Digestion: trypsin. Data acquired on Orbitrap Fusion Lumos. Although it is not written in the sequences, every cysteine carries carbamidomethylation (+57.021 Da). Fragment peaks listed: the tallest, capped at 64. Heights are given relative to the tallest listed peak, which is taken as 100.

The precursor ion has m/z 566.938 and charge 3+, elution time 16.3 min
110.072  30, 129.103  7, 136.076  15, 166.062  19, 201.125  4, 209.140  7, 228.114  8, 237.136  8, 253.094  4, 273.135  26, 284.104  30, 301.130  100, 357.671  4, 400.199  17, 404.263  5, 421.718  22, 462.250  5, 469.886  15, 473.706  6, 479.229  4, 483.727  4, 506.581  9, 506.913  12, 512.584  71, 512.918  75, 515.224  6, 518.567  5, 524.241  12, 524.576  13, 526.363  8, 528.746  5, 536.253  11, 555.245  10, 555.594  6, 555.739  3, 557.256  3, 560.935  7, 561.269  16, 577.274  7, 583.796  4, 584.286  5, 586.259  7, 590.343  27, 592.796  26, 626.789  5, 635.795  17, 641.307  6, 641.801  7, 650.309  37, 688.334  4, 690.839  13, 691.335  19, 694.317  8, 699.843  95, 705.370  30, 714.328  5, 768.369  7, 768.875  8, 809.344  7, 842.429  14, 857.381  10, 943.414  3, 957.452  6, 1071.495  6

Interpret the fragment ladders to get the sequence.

Precursor m/z 566.938 at 3+ works out to 1697.792 Da neutral mass.

y ions, from the C-terminus, starting at water plus a proton (19.018):
y? 404.263: +385.245 = an unassigned stretch
y? 590.343: +186.080 = W
y? 705.370: +115.027 = D
y? 842.429: +137.059 = H
y? 957.452: +115.023 = D
y? 1071.495: +114.043 = N
Whole peptide (MH+) minus the last y ion: 627.30 = an unassigned stretch

We read the b series from the N-terminus, starting from a proton (1.007):
b2 301.130: +300.123 = maybe H + Y, or N + W; order not shown
b3 400.199: +99.069 = V
b4 515.224: +115.025 = D
b? 857.381: +342.157 = an unassigned stretch

b 515.224 plus y 1071.495 differs from the neutral mass plus two protons by 113.09 = L/I

Combined: [300.123 Da]VDLNDHDW[385.245 Da]. These steps give only the mass of each gap. Any L could be I.

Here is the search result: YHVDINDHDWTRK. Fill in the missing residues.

YH weighs 300.122, for the gap of 300.123.
TRK weighs 385.244, for the gap of 385.245.
The peptide's calculated mass is 1697.791 Da.

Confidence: 99%
Labelled peaks:
b_2: 301.130
y_11++: 699.843
y_12+++ isotope: 512.918
y_12+++: 512.584
y_10++: 650.309
y_5: 705.370
imm H: 110.072
y_4: 590.343
a_2: 273.135
y_9++: 592.796
y_6++: 421.718
y_11-NH3++: 691.335
b_3: 400.199
prec-NH3+++: 561.269
imm Y: 136.076
y_6: 842.429
y_11-H2O++: 690.839
y_8++: 536.253
b_7: 857.381
y_12++ isotope: 768.875
int. HV: 237.136
int. HV-CO: 209.140
prec-H2O+++: 560.935
y_12++: 768.369
y_10-NH3++: 641.801
y_1-H2O: 129.103
y_7: 957.452
b_4: 515.224
y_10-H2O++: 641.307
y_8: 1071.495
y_3: 404.263
y_9-NH3++: 584.286
y_7++: 479.229
int. DH: 253.094
y_9-H2O++: 583.796